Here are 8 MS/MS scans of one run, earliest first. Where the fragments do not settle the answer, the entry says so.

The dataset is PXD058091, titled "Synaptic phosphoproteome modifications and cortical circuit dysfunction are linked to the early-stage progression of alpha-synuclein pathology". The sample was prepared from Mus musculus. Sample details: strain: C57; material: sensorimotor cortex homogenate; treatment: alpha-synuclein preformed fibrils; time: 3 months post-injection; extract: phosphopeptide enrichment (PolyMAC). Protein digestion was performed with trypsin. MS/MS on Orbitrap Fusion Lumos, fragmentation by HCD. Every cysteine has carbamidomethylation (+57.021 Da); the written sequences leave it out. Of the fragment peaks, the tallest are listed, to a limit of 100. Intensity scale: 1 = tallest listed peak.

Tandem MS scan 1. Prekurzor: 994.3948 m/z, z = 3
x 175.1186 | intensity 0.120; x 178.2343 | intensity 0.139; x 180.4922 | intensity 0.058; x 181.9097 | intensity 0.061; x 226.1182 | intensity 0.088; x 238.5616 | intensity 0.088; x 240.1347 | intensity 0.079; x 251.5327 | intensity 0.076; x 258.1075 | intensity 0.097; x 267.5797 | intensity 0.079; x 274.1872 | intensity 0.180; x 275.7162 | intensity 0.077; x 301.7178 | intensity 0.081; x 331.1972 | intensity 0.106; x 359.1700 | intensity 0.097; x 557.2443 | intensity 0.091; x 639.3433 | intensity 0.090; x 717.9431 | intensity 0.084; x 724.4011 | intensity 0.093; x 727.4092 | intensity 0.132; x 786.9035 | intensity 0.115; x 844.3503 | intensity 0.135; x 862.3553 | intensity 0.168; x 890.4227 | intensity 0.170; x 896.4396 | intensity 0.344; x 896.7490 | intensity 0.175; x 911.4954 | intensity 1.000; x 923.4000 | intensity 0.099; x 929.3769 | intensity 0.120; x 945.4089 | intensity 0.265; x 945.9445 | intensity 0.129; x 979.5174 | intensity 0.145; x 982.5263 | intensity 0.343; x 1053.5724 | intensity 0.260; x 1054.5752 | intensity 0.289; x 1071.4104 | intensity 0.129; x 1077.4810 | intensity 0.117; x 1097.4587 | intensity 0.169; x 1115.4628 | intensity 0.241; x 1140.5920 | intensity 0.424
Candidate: SRDESASETS(ph)T(ph)PS(ph)EHSAAPSPQVEVR 20%; alternatively SRDESASET(ph)ST(ph)PS(ph)EHSAAPSPQVEVR 15%; alternatively SRDESASET(ph)S(ph)T(ph)PSEHSAAPSPQVEVR 5%; alternatively SRDES(ph)ASETST(ph)PS(ph)EHSAAPSPQVEVR 5%
These differ only in where the modification sits.
What each peak is, assuming the first:
175.1186	y1
274.1872	y2
727.4092	y6
911.4954	y8
982.5263	y9
1053.5724	y10
1140.5920	y11
639.3433	y12++
359.1700	b3
862.3553	b8
786.9035	y15-H3PO4++
844.3503	b8-H2O
226.1182	int. PQ
240.1347	int. AAP
1054.5752	y10 isotope

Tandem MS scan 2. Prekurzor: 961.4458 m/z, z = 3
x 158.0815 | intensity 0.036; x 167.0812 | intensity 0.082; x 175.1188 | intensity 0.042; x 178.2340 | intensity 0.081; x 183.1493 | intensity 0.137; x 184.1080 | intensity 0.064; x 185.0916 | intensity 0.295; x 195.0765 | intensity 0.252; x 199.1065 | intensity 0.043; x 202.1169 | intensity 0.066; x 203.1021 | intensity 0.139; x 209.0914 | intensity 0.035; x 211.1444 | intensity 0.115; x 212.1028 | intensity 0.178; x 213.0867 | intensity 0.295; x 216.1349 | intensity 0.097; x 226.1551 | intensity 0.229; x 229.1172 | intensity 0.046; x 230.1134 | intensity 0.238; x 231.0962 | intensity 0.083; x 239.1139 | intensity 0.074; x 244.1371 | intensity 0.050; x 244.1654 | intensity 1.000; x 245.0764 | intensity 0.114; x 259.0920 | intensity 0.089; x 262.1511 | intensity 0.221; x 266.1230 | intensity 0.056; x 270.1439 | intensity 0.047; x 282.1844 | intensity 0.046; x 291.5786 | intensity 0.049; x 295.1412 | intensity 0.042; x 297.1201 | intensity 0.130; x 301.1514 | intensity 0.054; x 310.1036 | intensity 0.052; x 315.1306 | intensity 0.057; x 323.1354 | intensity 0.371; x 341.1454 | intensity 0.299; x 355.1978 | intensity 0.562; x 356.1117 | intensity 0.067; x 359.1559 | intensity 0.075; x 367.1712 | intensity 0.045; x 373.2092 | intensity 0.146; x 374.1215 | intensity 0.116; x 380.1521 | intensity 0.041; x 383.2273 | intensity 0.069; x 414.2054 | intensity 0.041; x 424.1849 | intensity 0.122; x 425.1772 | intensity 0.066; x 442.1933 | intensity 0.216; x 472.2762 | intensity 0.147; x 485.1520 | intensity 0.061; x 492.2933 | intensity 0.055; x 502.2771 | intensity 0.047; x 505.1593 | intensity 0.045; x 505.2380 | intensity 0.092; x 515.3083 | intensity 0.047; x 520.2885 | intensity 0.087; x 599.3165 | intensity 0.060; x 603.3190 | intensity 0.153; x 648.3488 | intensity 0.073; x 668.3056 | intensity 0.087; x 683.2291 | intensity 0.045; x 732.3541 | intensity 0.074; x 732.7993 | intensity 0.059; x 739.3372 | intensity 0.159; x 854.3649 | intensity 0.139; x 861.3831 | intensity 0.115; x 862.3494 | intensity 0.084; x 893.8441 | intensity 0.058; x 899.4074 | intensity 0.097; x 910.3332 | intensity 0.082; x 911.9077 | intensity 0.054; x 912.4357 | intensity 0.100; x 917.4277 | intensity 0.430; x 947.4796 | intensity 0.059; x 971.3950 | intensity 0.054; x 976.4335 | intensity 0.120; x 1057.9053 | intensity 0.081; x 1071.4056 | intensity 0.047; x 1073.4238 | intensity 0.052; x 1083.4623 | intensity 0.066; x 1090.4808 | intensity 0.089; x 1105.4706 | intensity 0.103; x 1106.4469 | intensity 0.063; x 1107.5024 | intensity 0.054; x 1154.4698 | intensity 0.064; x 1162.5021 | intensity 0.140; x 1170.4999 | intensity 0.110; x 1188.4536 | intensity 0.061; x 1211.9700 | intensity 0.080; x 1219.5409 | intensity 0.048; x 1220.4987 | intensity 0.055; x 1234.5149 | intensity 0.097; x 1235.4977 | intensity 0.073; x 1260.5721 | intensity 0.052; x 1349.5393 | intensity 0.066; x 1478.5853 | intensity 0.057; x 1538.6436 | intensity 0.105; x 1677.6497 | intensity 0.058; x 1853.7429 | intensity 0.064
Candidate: TTSKPLIS(ph)VTAQSSTESTQDAYQDSR isolated at M+1 25%; alternatively TTS(ph)KPLISVTAQSSTESTQDAYQDSR isolated at M+1 15%; alternatively TTSKPLISVTAQS(ph)STESTQDAYQDSR isolated at M+1 10%; alternatively T(ph)TSKPLISVTAQSSTESTQDAYQDSR isolated at M+1 10%
These differ only in where the modification sits.
What each peak is, assuming the first:
175.1188	y1
262.1511	y2
505.2380	y4
668.3056	y5
739.3372	y6
854.3649	y7
1083.4623	y9
1170.4999	y10
203.1021	b2
1107.5024	b21++
244.1371	y2-H2O
185.0916	b2-H2O
732.3541	b14-H2O++

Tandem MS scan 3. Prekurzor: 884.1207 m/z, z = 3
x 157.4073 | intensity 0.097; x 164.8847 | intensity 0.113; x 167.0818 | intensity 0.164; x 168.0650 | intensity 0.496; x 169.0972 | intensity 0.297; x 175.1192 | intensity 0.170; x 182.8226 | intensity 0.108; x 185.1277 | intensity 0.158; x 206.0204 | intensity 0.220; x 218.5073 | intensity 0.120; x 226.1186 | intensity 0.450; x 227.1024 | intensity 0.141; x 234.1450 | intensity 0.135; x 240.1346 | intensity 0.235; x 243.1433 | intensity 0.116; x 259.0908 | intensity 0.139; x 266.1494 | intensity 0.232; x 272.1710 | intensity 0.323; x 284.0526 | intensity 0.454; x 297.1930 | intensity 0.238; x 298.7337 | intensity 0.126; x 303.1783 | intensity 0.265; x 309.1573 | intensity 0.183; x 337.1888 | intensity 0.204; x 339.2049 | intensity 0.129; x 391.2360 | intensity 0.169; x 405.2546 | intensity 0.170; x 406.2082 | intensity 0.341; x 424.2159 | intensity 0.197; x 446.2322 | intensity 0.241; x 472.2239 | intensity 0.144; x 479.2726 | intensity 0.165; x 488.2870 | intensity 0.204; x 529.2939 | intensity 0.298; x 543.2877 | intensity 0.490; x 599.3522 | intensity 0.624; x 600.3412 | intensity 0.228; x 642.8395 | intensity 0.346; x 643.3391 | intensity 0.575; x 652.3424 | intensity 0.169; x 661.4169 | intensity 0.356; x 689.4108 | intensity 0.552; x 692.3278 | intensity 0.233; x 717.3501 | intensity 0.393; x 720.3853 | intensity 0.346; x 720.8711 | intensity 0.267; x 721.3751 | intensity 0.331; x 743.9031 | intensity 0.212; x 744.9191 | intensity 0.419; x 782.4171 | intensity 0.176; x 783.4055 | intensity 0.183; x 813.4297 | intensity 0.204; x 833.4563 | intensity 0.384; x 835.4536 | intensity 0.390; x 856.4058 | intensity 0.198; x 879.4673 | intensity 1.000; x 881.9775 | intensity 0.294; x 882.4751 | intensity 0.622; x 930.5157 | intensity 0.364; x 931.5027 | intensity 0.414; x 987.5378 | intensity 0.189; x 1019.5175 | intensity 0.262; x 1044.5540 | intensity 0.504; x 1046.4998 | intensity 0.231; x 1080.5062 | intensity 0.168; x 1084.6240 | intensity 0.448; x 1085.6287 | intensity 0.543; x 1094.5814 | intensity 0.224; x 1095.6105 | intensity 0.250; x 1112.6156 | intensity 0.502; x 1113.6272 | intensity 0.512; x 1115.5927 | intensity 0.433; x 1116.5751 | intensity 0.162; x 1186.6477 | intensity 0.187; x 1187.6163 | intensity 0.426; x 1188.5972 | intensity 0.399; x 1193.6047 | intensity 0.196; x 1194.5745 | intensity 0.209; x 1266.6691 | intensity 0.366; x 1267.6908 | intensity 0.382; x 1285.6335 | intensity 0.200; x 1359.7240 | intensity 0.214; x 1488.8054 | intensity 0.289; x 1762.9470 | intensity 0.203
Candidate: RAPPGPLPPAASPGPPAAS(ph)PPAAPSSPR isolated at M+2 90%
Matched intensity: 33%; Order not fixed by the main ion series: R1-G5, P6-L7, P8-S12, P13-S19, P21-A23
What each peak is:
175.1192	y1
272.1710	y2
446.2322	y4
543.2877	y5
782.4171	y8
879.4673	y9
479.2726	b5
689.4108	b7
1112.6156	b12
1019.5175	y11-H3PO4
1187.6163	y13-H3PO4
642.8395	y14-H3PO4++
1095.6105	b12-NH3
661.4169	a7
1084.6240	a12
240.1346	int. PAA
266.1494	int. APP
337.1888	int. PPAA
424.2159	int. PPAAS
643.3391	y14-H3PO4++ isotope
1085.6287	a12 isotope
1113.6272	b12 isotope

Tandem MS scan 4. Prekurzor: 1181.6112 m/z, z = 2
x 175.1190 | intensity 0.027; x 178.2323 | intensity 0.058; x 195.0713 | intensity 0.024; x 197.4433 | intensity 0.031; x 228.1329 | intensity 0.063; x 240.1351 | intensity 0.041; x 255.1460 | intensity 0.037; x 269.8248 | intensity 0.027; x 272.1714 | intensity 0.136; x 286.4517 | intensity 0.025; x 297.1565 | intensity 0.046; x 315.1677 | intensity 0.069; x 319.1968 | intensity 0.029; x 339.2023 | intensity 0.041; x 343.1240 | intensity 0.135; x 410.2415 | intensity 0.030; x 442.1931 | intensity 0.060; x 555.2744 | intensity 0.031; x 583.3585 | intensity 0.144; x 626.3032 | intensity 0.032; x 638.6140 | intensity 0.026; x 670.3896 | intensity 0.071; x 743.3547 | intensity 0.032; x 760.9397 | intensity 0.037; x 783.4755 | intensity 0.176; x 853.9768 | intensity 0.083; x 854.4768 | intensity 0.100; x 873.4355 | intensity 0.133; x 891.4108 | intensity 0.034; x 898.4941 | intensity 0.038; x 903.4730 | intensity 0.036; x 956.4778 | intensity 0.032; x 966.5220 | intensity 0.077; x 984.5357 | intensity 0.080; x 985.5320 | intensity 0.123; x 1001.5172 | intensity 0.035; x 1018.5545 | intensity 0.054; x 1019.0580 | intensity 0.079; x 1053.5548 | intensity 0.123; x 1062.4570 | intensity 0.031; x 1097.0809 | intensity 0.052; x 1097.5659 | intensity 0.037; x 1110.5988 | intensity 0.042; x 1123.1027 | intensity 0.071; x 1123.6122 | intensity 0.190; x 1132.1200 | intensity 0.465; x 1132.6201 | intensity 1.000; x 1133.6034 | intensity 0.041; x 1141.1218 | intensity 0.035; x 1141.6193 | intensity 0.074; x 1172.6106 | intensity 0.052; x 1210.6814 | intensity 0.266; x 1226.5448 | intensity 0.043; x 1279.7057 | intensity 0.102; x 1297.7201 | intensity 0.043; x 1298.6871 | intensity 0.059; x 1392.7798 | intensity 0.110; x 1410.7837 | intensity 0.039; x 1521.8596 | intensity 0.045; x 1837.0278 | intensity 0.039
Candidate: VQSLEGEKLS(ph)PKSDISPLTPR isolated at M+1 99%
Matched intensity: 68%; Order not fixed by the main ion series: V1-Q2, L4-E7, K8-L9, P11-K12, P17-T19
What each peak is:
175.1190	y1
272.1714	y2
583.3585	y5
670.3896	y6
783.4755	y7
898.4941	y8
985.5320	y9
1210.6814	y11
228.1329	b2
315.1677	b3
743.3547	b7
984.5357	b9
255.1460	y2-NH3
1279.7057	y12-H3PO4
1392.7798	y13-H3PO4
760.9397	y14-H3PO4++
853.9768	y16-H3PO4++
1018.5545	y19-H3PO4++
297.1565	b3-H2O
410.2415	b4-H2O
966.5220	b9-H2O
1053.5548	b10-H3PO4
1132.1200	prec-H3PO4++
1172.6106	prec-NH3++
854.4768	y16-H3PO4++ isotope
1019.0580	y19-H3PO4++ isotope
1132.6201	prec-H3PO4++ isotope

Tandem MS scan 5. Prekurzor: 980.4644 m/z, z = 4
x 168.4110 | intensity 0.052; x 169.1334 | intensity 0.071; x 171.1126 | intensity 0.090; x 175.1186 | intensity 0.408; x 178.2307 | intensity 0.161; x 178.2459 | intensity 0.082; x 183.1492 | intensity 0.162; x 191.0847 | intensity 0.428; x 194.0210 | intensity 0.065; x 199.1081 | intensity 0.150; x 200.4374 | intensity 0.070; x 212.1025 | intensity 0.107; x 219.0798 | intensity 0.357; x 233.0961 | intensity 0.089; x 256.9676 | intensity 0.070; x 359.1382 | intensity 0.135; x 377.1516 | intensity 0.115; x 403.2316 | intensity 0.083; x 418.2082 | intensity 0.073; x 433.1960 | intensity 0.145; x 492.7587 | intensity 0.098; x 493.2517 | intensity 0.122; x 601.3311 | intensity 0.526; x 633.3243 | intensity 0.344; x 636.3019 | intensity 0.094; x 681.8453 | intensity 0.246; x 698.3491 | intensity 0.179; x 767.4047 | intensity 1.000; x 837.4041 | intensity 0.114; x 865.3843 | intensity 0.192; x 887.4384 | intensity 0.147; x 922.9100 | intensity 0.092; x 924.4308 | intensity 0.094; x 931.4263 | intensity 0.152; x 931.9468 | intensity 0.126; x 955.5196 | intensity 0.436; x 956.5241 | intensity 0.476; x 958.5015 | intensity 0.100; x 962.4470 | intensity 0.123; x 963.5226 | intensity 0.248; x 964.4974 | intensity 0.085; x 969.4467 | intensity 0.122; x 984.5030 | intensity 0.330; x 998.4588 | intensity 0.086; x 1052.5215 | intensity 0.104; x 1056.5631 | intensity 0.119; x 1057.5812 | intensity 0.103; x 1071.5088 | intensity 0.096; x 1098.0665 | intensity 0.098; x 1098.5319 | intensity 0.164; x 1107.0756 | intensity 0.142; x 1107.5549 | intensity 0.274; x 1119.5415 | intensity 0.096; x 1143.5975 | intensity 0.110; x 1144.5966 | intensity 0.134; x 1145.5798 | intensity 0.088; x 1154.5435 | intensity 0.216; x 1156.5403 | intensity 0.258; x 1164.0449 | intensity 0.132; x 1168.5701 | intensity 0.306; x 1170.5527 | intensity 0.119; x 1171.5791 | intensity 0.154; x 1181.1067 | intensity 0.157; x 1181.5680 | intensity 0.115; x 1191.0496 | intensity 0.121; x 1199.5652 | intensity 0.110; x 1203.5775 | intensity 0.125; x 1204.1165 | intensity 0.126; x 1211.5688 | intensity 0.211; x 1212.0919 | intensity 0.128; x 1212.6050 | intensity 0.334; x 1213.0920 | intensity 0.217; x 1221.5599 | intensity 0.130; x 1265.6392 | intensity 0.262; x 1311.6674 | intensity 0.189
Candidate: unidentified

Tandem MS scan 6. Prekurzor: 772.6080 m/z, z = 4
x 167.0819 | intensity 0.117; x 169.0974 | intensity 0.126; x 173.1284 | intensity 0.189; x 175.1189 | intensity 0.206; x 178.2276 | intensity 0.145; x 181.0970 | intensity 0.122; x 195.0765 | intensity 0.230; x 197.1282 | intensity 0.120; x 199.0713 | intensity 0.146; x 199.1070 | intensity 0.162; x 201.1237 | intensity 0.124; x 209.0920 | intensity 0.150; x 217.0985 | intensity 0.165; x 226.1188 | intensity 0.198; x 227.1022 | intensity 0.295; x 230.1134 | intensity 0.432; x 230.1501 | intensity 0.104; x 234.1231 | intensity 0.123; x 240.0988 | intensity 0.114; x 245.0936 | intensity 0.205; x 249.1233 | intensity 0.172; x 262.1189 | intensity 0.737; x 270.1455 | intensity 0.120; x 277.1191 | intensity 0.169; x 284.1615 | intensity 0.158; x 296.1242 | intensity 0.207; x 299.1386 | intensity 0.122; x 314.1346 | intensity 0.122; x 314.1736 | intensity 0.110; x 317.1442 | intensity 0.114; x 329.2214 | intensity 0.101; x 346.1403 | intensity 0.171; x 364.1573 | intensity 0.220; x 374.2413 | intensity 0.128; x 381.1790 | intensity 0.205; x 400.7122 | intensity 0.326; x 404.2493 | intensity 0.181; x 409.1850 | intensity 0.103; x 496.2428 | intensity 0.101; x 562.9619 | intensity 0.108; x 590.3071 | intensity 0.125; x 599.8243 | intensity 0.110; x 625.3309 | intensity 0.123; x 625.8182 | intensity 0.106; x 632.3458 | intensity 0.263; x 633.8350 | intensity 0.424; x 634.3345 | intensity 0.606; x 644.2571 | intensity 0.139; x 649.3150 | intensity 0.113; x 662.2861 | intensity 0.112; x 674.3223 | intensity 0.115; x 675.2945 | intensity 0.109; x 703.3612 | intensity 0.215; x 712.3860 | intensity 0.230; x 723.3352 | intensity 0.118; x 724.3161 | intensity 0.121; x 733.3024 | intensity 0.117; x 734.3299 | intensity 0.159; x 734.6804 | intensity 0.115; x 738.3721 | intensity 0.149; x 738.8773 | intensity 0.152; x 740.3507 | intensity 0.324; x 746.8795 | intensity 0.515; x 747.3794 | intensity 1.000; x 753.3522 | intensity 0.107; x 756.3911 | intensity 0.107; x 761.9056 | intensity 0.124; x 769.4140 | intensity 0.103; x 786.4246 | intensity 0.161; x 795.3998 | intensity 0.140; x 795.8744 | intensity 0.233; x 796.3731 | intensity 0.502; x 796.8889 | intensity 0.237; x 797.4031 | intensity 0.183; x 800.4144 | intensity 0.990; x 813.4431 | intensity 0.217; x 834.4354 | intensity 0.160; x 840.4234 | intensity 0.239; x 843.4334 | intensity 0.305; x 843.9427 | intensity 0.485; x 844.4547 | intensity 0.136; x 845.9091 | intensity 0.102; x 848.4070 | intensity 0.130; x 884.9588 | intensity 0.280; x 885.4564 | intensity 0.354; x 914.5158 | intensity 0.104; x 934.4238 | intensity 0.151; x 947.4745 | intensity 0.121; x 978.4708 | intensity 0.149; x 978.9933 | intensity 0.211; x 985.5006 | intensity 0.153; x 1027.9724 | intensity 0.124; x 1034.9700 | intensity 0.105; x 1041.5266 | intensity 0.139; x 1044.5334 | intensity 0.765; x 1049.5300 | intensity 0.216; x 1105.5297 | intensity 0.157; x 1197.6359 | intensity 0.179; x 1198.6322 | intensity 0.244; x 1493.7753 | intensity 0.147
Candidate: TQSESETQESLT(ph)PSEVTKPFPPSDASVK isolated at M+1 55%; alternatively TQSESETQESLTPS(ph)EVTKPFPPSDASVK isolated at M+1 20%; alternatively TQSESETQESLTPSEVT(ph)KPFPPSDASVK isolated at M+1 10%
These differ only in where the modification sits.
What each peak is, assuming the first:
404.2493	y4
703.3612	y7
800.4144	y8
400.7122	y8++
947.4745	y9
1044.5334	y10
843.4334	y16++
230.1134	b2
317.1442	b3
834.4354	y16-H2O++
884.9588	y17-H3PO4++
1049.5300	y20-H3PO4++
299.1386	b3-H2O
644.2571	b6-H2O
296.1242	int. PSE-H2O
314.1346	int. PSE
843.9427	y16++ isotope
885.4564	y17-H3PO4++ isotope

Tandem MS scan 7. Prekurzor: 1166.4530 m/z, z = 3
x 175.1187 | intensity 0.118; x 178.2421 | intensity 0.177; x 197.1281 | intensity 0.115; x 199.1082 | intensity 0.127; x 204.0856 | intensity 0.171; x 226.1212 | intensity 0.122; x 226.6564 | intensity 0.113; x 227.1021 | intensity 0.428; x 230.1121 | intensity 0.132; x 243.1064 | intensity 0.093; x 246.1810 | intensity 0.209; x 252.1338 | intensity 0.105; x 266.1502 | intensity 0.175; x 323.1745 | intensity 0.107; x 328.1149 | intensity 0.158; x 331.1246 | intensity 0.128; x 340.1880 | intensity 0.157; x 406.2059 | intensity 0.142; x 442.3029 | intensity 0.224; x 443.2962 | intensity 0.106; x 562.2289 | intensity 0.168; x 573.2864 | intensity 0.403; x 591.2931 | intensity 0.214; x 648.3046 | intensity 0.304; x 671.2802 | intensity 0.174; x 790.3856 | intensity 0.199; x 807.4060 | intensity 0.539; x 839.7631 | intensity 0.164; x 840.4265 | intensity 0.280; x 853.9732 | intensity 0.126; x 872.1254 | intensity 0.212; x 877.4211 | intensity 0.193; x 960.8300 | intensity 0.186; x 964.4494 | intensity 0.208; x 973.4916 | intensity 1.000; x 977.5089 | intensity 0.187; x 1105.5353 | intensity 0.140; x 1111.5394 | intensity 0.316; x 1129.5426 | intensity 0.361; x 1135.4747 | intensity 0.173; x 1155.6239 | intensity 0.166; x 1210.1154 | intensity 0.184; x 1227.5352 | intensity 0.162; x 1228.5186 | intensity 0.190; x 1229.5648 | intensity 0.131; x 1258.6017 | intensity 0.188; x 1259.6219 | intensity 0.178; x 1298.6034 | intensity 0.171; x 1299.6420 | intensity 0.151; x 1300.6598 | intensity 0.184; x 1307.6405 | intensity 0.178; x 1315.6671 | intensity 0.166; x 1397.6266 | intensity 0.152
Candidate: RGSDAS(ph)DFDLLETQSACS(ph)DTSESSAAGGQGSSR isolated at M+1 10%; alternatively RGS(ph)DASDFDLLETQSACS(ph)DTSESSAAGGQGSSR isolated at M+1 10%; alternatively RGSDAS(ph)DFDLLETQS(ph)ACSDTSESSAAGGQGSSR isolated at M+1 10%; alternatively RGSDAS(ph)DFDLLETQSACSDTS(ph)ESSAAGGQGSSR isolated at M+1 10%
These differ only in where the modification sits.
What each peak is, assuming the first:
175.1187	y1
406.2059	y4
591.2931	y6
648.3046	y7
790.3856	y9
877.4211	y10
964.4494	y11
573.2864	y6-H2O
671.2802	b7-H3PO4

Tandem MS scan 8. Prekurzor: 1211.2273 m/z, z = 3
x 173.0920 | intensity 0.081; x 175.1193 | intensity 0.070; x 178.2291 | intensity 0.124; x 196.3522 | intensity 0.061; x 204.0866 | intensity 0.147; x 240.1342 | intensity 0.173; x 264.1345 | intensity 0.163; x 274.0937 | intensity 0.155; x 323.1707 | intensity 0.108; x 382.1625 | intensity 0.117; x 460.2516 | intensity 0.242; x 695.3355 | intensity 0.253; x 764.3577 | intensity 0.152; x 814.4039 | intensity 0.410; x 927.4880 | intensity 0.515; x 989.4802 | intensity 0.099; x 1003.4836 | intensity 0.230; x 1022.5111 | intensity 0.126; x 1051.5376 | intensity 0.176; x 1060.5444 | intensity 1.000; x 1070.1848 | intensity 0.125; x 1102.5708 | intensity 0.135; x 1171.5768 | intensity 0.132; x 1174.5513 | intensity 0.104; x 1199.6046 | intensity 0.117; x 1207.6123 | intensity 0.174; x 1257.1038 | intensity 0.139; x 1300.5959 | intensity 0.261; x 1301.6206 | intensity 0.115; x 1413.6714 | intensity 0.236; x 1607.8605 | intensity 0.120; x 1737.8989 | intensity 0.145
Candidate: EKS(ph)PPDQSAVPNT(ph)PPSTPVKLEEDLPQEPTSR isolated at M+1 55%; alternatively EKSPPDQS(ph)AVPNT(ph)PPSTPVKLEEDLPQEPTSR isolated at M+1 15%; alternatively EKS(ph)PPDQSAVPNTPPST(ph)PVKLEEDLPQEPTSR isolated at M+1 10%
These differ only in where the modification sits.
What each peak is, assuming the first:
175.1193	y1
460.2516	y4
814.4039	y7
927.4880	y8
1300.5959	y11
1413.6714	y12
1737.8989	y15
1060.5444	y19++
1051.5376	y19-H2O++
1207.6123	y22-H3PO4++
240.1342	b2-H2O
764.3577	b7-H3PO4